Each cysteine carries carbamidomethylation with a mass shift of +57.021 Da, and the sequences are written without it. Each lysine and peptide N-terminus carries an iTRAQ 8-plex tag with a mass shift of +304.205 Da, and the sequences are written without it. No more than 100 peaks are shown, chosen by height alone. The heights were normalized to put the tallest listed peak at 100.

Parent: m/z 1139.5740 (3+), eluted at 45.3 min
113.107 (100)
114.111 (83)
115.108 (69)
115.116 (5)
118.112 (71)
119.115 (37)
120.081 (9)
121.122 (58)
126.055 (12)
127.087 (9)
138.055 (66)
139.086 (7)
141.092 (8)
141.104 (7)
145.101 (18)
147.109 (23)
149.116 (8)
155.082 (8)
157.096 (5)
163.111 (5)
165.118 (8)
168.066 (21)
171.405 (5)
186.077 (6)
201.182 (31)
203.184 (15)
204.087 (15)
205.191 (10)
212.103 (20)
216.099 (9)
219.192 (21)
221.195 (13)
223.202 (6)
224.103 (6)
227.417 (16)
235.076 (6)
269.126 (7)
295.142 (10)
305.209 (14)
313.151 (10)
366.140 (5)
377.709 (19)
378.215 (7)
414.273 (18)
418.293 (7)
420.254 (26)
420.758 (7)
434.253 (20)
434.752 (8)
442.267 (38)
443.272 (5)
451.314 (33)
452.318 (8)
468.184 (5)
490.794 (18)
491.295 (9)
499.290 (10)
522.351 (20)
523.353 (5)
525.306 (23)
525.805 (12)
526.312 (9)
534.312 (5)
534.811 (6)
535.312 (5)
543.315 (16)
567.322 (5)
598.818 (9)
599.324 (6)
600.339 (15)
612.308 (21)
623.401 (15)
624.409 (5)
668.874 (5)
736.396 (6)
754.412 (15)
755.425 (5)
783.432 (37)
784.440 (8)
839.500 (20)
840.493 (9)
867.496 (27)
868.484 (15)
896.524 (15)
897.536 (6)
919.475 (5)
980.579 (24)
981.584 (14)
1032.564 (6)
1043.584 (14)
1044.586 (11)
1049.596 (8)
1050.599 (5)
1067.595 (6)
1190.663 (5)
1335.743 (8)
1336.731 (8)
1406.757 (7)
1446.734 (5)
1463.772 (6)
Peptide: HTGPGILSM(+15.99)ANAGPNTNGSQFFICTAK as its M+1 isotope
How sure: probable
Modifications: oxidation on M9; Formula: C134[13C]14H235N41[15N]2O45S2; Calculated mass: 3414.7274 Da; Precursor neutral mass: 3415.700 Da (M+1 peak)
Assignments:
- y1, 451.314
- y2, 522.351
- y3, 623.401
- y4, 783.432
- y5, 896.524
- y6, 1043.584
- y7, 1190.663
- b1, 442.267
- b2, 543.315
- b3, 600.339
- b5, 754.412
- b5 2+, 377.709
- b6, 867.496
- b6 2+, 434.253
- b7, 980.579
- b7 2+, 490.794
- b8 2+, 534.312
- b2-H2O, 525.306
- b5-H2O, 736.396
- b8-H2O, 1049.596
- b9-H2O 2+, 598.818
- b12-CH4SO, 1406.757
- a1, 414.273
- a6, 839.500
- int. GPG, 212.103
- int. GPN, 269.126
- int. PNT-H2O, 295.142
- int. PNT, 313.151
- tag reporter, 113.107
- tag reporter, 114.111
- tag reporter, 115.108
- tag reporter, 115.116
- tag reporter, 118.112
- tag reporter, 119.115
- tag reporter, 121.122
- b6 2+ isotope, 434.752
- b1 isotope, 443.272
- y1 isotope, 452.318
- b7 2+ isotope, 491.295
- y2 isotope, 523.353
- b2-H2O isotope, 526.312
- b8 2+ isotope, 534.811
- b8 2+ 2nd isotope, 535.312
- b9-H2O 2+ isotope, 599.324
- y3 isotope, 624.409
- y4 isotope, 784.440
- b7 isotope, 981.584
- y6 isotope, 1044.586
- b8-H2O isotope, 1050.599

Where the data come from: Material from Capra hircus was analysed. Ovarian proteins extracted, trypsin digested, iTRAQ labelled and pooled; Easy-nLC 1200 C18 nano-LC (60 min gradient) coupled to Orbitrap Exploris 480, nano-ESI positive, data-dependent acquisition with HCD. Digestion of the proteins employed trypsin.